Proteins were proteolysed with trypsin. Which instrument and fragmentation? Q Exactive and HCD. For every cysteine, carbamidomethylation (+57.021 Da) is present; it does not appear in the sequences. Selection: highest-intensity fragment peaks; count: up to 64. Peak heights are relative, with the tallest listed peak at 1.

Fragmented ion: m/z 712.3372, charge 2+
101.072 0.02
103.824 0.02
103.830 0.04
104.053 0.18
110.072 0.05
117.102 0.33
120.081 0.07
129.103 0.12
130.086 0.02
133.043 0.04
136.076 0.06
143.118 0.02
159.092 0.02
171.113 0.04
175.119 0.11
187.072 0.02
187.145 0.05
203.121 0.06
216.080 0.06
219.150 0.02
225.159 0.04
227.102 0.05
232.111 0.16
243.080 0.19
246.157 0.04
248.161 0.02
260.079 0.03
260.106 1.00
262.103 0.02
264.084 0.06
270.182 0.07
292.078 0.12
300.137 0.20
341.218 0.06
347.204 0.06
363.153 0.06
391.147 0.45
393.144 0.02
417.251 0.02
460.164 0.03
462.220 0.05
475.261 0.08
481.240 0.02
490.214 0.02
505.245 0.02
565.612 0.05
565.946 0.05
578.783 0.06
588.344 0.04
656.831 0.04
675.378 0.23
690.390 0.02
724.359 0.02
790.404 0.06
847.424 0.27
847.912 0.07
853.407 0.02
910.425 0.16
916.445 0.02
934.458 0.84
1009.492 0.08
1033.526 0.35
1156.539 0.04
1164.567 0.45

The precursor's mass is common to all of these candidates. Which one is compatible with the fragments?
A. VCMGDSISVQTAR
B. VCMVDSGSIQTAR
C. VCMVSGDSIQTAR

Option C. Matching the b and y ions to the spectrum gives 8 for A, 12 for B and 14 for C.

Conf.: firm, 99%
Peak identities:
  175.119 y1 +R
  246.157 y2 +A
  347.204 y3 +T
  475.261 y4 +Q
  588.344 y5 +I
  675.378 y6 +S
  790.404 y7 +D
  847.424 y8 +G
  934.458 y9 +S
  1033.526 y10 +V
  1164.567 y11 +M
  260.106 b2 +VC
  391.147 b3 +M
  490.214 b4 +V
  916.445 y9-H2O
  232.111 a2
  363.153 a3
  462.220 a4
  264.084 CM-CO internal
  292.078 CM internal
  101.072 Q immonium
  104.053 M immonium
  133.043 C(cam) immonium